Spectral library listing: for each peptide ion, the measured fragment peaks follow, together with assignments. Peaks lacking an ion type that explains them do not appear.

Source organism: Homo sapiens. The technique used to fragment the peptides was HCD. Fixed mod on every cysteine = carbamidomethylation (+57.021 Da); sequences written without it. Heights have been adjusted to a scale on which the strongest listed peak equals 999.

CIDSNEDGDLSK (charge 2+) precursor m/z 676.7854
246.127=999 a2|1079.445=506 y10|964.410=184 y9|133.043=163 a1|877.378=134 y8|
129.102=128 y1-H2O|147.112=125 y1|274.121=125 b2|667.777=62 precursor-H2O^2+|234.144=60 y2|
130.086=57 y1-NH3|763.338=56 y7|519.276=56 y5|389.147=49 b3|102.055=44 imm. E|
634.301=43 y6|347.227=42 y3
Match probability: 99%

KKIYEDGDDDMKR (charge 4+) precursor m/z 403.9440
129.102=999 b2^2+|136.075=469 imm. Y|175.118=376 y1|217.630=290 y3^2+|303.214=173 y2|
418.681=146 y7^2+|332.656=132 y5^2+|434.254=121 y3|102.055=120 imm. E|104.053=120 imm. M|
664.301=97 y5|549.280=77 y4|476.194=70 y8^2+|173.055=61 int DG|240.170=60 b2-NH3|
390.170=51 y6^2+|531.712=50 y9-H2O^2+|145.060=48 int DG-CO|275.141=48 y4^2+|288.082=46 int DGD|
353.256=46 b3-NH3|467.191=43 y8-H2O^2+
Match probability: 99%

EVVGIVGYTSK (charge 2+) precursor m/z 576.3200
201.124=999 a2|654.346=938 y6|824.455=679 y8|555.278=603 y5|229.119=424 b2|
310.177=414 b3-H2O|923.528=312 y9|367.199=253 b4-H2O|335.194=146 y3|767.427=126 y7|
234.145=117 y2|211.109=102 b2-H2O|136.076=57 imm. Y|147.113=47 y1
Match probability: 99%